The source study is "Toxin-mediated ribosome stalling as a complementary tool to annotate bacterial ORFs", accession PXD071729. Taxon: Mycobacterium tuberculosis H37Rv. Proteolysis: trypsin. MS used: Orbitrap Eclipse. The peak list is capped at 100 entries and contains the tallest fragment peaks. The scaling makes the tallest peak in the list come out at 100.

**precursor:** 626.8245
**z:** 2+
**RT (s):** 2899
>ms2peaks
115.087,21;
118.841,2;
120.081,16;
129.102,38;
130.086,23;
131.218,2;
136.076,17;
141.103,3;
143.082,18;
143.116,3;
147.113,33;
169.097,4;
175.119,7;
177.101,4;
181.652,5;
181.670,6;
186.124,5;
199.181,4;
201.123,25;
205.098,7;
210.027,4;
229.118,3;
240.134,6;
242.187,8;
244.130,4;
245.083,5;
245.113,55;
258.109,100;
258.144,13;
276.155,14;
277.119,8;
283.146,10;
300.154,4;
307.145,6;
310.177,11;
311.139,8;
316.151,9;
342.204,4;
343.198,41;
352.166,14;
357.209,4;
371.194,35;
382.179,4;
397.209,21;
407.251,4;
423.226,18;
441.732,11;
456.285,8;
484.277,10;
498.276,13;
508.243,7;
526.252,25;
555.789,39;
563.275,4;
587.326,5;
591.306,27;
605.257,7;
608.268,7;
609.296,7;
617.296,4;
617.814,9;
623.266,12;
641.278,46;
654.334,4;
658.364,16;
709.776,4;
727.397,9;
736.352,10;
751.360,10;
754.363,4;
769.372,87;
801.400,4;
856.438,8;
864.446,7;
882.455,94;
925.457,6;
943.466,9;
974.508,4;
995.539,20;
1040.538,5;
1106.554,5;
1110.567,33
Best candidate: AADILKDESYK, probability 99%
PTMs: none
Molecular formula: C55H89N13O20
Theoretical neutral mass: 1251.6347 Da
Intensity explained: 73%
Source protein: Universal stress protein Rv1636 (Rv1636, P9WFC9)
Protein positions: 49-59
Protein's organism: Mycobacterium tuberculosis
Neutral mass: 1251.634 Da
Fragment ions:
* 115.09 = a2
* 129.10 = y1-H2O
* 130.09 = y1-NH3
* 136.08 = immonium Y
* 143.08 = b2
* 147.11 = y1
* 201.12 = DI-CO internal
* 229.12 = DI internal
* 242.19 = LK internal
* 244.13 = KD internal
* 258.11 = b3
* 300.15 = ADI internal
* 310.18 = y2
* 342.20 = DIL internal
* 343.20 = a4
* 371.19 = b4
* 397.21 = y3
* 441.73 = y7++
* 456.29 = a5
* 484.28 = b5
* 498.28 = y8++
* 508.24 = y4-H2O
* 526.25 = y4
* 555.79 = y9++
* 591.31 = y10++
* 617.81 = precursor-H2O++
* 623.27 = y5-H2O
* 641.28 = y5
* 727.40 = b7
* 751.36 = y6-H2O
* 769.37 = y6
* 856.44 = b8
* 864.45 = y7-H2O
* 882.46 = y7
* 925.46 = b9-H2O
* 943.47 = b9
* 995.54 = y8
* 1110.57 = y9